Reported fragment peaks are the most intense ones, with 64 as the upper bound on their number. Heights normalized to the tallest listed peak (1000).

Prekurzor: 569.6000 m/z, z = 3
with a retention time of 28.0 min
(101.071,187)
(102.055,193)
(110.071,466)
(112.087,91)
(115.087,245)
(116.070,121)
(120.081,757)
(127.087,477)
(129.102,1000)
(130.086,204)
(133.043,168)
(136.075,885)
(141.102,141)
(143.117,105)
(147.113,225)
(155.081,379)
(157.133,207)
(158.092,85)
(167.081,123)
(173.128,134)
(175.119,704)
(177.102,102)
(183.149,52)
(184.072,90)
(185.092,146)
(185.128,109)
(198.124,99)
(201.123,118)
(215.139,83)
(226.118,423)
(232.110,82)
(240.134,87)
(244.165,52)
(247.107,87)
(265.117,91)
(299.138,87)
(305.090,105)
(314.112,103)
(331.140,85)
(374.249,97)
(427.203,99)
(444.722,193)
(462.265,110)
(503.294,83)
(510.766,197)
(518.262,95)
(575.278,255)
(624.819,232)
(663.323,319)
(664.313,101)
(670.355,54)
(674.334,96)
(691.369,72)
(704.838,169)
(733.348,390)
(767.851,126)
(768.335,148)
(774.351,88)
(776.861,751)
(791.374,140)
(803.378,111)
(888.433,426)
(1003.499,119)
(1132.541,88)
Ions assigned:
imm(E)	102.055
imm(R-NH3)	112.087
a2	127.087
imm(C(cam))	133.043
b2	155.081
y1-NH3	158.092
y1	175.119
b4	299.138
int. SGC[Carbamidomethyl]	305.090
y8++	510.766
y9++	575.278
y10++	624.819
y5-NH3	674.334
y5	691.369
y11++	704.838
y12++	733.348
y13-H2O++	767.851
y13++	776.861
y6-NH3	803.378
y8-NH3	1003.499
y9-NH3	1132.541
Call: GPSGC[Carbamidomethyl]VESLEVTC[Carbamidomethyl]RR
Probability correct: 90%
PTMs: carbamidomethylation on C5 and carbamidomethylation on C13 | Formula: C67H115N23O25S2 | Error: -5.5 ppm | Matched intensity: 36% | Bonds covered: 8 of 14 | Protein match: Glutamine--tRNA ligase (QARS1, P47897) | Protein positions: 653-667 | Taxon: Homo sapiens | Neutral mass: 1705.778 Da | Order not fixed by the main ion series: G1-P2, S8-E10, V11-R14

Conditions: This one is from Homo sapiens. Enzyme: trypsin. Acquired with HCD fragmentation.